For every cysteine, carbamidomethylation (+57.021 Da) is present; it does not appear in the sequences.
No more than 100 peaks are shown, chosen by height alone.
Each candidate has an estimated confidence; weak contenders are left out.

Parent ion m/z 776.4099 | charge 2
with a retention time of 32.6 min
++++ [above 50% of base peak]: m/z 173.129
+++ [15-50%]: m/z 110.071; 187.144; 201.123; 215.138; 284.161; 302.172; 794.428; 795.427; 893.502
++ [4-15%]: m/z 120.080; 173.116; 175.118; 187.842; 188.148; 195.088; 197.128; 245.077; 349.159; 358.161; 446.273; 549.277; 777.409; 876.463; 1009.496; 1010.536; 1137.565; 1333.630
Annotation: y1 175.118, y4 446.273, y7 794.428, y8 893.502, y10 1137.565, b2 201.123, b3 302.172, y8-NH3 876.463, b3-H2O 284.161, a2 173.129, LT-CO internal 187.144, HG internal 195.088, VP internal 197.128, LT internal 215.138, ED internal 245.077, LED internal 358.161, imm. H 110.071, LT-CO internal 13C 188.148, y7 13C 795.427
Peptide call: SLTLEDVPNHGTIR
Confidence: 99%
Theoretical neutral mass: 1550.8053 Da; Mass error: -0.0 ppm; Intensity explained: 88%; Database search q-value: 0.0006; Stretches of unproven order: S1-L2, E5-D6, P8-H10, G11-I13

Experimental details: The digesting enzyme was trypsin. Fragmentation: HCD.